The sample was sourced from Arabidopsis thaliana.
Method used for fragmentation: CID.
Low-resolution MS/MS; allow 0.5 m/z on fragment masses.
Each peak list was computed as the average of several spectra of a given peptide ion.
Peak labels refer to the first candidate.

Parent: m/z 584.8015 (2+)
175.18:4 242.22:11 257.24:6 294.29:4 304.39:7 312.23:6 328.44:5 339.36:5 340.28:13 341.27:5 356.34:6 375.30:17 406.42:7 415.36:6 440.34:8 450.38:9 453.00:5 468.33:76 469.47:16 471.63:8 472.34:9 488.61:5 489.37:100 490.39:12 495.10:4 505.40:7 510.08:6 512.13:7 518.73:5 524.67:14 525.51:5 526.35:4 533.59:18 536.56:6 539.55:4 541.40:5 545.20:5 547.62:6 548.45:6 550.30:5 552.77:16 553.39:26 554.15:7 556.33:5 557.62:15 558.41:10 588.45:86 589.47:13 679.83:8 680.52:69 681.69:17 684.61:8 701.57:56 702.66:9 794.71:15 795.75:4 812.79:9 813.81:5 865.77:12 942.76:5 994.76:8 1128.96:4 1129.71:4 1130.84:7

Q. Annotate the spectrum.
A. 175.18 y1, 304.39 y2, 312.23 a3, 340.28 b3, 375.30 y3, 415.36 y7^2, 440.34 a4, 450.38 b4-18, 468.33 b4, 469.47 b4 13C, 472.34 y4-17, 489.37 y4, 490.39 y4 13C, 553.39 a5, 588.45 y5, 589.47 y5 13C, 680.52 b6, 681.69 b6 13C, 701.57 y6, 702.66 y6 13C, 942.76 y8

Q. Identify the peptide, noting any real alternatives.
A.
1. Q[Gln->pyro-Glu]DLQIVNAER | high, 99%